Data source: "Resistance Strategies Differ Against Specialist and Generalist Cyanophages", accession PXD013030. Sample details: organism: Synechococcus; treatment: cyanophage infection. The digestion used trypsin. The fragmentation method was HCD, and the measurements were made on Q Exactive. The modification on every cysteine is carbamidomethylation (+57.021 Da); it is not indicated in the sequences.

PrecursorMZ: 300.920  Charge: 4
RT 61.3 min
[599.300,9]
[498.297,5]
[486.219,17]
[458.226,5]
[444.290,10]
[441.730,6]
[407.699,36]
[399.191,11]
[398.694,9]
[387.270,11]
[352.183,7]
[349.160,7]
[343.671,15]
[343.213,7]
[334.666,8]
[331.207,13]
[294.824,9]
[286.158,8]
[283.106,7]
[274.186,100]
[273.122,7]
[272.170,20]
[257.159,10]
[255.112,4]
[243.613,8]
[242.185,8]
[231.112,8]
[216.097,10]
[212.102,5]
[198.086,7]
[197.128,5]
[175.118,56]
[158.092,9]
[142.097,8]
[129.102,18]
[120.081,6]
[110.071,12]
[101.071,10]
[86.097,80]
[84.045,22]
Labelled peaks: 175.118 is y1 +R, 274.186 is y2 +V, 387.270 is y3 +I, 212.102 is b2 +PN, 349.160 is b3 +H, 486.219 is b4 +H, 243.613 is b4(2+), 599.300 is b5 +I, 343.671 is b6(2+) +S, 407.699 is b7(2+) +Q, 158.092 is y1-17, 257.159 is y2-17, 498.297 is y4-17, 334.666 is b6-18(2+), 398.694 is b7-18(2+), 399.191 is b7-17(2+), 458.226 is a4, 198.086 is int. SQ-18, 216.097 is int. SQ, 84.045 is imm. Q-17, 86.097 is imm. L/I, 101.071 is imm. Q, 110.071 is imm. H
Suggested sequence: PNHHISQIVR (high)
Mods: none; Monoisotopic mass: 1199.6523 Da; Share of listed intensity explained: 75%; Bonds covered: 8 of 9; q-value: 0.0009; Neutral mass: 1199.651 Da; Order taken from the database: P1-N2